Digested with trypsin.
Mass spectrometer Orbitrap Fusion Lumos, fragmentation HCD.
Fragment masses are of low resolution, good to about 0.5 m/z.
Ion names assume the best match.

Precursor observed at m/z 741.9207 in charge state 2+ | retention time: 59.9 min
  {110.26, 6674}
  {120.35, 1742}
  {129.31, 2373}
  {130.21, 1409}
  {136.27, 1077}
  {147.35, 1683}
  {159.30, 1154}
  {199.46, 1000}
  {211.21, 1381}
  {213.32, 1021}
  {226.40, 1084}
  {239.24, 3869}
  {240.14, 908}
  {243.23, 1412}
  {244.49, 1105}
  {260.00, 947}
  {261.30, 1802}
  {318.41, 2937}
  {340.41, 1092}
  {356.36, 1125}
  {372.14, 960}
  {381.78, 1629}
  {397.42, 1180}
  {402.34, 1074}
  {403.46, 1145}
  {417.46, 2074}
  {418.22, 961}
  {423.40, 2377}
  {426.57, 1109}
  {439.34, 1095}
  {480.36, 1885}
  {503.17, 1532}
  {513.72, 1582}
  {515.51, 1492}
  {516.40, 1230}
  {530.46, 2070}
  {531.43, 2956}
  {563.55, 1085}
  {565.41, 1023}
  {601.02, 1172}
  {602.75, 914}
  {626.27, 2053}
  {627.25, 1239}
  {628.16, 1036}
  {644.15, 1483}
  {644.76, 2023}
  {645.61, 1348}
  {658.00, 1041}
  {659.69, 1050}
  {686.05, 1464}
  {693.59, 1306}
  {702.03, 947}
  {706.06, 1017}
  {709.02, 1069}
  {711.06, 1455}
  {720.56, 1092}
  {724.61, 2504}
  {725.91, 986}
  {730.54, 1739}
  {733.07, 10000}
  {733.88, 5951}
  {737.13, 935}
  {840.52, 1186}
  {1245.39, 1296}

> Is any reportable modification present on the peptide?
Modifications to report: none.

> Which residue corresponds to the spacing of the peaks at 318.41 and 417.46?
The interval measures 99.05 and matches valine (V), residue mass 99.07.

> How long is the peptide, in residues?
13 residues.

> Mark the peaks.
{"147.35": "y1", "261.30": "y2", "318.41": "y3", "417.46": "y4", "530.46": "y5", "372.14": "y7++", "239.24": "b2", "402.34": "b3", "531.43": "b4", "129.31": "y1-H2O", "733.07": "parent-H2O++", "136.27": "imm. Y"}

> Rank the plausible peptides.
HTYEIPLVLVGNK
P(correct): 99%
Could also be: none